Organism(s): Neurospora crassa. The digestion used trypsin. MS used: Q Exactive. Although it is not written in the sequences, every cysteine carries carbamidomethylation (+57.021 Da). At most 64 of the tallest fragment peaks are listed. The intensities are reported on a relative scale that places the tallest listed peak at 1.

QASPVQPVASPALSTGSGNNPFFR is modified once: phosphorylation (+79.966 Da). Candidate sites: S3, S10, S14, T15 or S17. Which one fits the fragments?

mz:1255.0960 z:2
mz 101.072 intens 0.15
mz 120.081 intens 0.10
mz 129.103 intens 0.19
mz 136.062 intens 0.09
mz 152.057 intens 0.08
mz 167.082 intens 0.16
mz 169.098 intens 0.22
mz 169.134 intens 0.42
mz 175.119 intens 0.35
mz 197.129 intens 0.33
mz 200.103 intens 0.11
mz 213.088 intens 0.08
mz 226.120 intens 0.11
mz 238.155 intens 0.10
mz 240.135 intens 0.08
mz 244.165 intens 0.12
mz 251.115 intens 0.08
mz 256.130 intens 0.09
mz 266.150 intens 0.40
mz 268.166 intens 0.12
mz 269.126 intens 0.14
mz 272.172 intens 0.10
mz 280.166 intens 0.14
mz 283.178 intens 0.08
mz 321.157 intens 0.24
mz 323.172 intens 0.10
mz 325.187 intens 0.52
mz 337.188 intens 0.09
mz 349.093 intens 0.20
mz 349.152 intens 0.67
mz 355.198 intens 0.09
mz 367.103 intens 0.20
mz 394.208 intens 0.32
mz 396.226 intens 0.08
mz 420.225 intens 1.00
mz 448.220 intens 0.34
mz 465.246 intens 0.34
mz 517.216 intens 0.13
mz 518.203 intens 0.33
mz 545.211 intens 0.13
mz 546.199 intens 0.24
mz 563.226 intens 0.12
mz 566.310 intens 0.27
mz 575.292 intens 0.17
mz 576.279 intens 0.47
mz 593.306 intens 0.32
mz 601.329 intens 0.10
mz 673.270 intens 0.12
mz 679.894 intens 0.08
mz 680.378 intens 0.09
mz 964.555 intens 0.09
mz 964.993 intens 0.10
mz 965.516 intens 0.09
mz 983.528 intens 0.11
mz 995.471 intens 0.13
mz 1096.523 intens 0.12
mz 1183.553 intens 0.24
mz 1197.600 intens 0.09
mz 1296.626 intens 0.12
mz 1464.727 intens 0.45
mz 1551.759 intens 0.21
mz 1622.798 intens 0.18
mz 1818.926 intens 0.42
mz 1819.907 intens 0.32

Judged by b_3 at 367.103, y_15 at 1551.759 and y_18 at 1818.926, the fit is to S3 and not to S10. S3 accounts for y_11 at 1183.553, y_14 at 1464.727 and y_18 at 1818.926, which S14 cannot do. y_11 at 1183.553, y_14 at 1464.727 and y_18 at 1818.926 can be explained by S3 but not by T15. The modification sits at S3, so the peptide is QAS[Phospho]PVQPVASPALSTGSGNNPFFR.

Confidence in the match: firm
Labelled peaks:
a_1	101.07
Imm-F	120.08
y_1	175.12
b_2	200.10
int. ASP	256.13
int. PVA	268.17
b_3-H3PO4	269.13
int. PVQ	325.19
b_3-H2O	349.09
int. PVAS	355.20
b_3	367.10
int. QPVA	396.23
b_5-H3PO4	465.25
b_5-H2O	545.21
b_5-NH3	546.20
b_5	563.23
y_4	566.31
b_6-H3PO4	593.31
b_6-H2O	673.27
y_19-H2O 2+	964.99
y_9	995.47
y_10	1096.52
y_11	1183.55
y_12	1296.63
y_14	1464.73
y_15	1551.76
y_16	1622.80
y_18	1818.93